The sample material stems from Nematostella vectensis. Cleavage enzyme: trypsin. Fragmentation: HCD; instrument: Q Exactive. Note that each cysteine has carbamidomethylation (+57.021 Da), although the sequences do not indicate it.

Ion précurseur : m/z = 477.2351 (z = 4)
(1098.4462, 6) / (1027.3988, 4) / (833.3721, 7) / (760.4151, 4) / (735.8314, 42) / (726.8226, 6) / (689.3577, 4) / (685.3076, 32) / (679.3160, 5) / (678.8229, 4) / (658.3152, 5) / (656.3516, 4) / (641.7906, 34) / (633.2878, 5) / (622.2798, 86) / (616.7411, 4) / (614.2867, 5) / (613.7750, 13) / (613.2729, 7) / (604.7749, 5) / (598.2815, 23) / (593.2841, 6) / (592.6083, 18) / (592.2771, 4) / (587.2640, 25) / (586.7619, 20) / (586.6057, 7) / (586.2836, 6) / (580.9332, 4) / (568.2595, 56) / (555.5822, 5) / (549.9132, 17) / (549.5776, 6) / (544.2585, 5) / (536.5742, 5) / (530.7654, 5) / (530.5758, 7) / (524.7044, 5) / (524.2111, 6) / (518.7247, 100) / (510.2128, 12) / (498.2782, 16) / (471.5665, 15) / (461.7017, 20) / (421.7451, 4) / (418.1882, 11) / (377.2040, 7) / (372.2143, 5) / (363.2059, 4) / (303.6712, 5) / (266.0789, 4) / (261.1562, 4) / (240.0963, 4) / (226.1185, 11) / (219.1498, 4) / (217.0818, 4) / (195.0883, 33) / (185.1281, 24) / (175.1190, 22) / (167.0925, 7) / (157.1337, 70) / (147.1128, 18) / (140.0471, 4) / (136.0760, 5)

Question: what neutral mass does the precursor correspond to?
It is 1904.911 Da, since (m/z − 1.00728) × 4 gives that value.

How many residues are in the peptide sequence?
The peptide is 16 residues long.

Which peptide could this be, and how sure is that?
LKGHTSFVNSCCPSRR - 0.99

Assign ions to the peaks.
518.7247 y_8(2+), 568.2595 y_9(2+), 735.8314 y_12(2+), 641.7906 y_10(2+), 195.0883 int GH, 685.3076 y_11(2+), 598.2815 y_15(3+), 175.1190 y_1, 461.7017 y_7(2+), 498.2782 y_4-NH3, 510.2128 y_8-NH3(2+), 418.1882 y_6(2+), 377.2040 b_7-H2O(2+), 167.0925 int GH-CO, 726.8226 y_12-H2O(2+), 658.3152 y_5-NH3, 303.6712 b_6-H2O(2+), 555.5822 y_14(3+), 536.5742 y_13(3+)

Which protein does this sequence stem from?
U5 small nuclear ribonucleoprotein 40 kDa protein (NEMVEDRAFT_v1g239937, A7RQB4), residues 139 to 154.

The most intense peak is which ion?
What appears at m/z 518.7247 is y_8(2+), namely the last 8 residues (NSCCPSRR), charge 2+.

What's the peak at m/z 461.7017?
The ion at m/z 461.7017 is y_7(2+), corresponding to the last 7 residues (SCCPSRR), charge 2+.

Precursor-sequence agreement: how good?
The theoretical m/z is 477.2347, which gives an error of +0.8 ppm.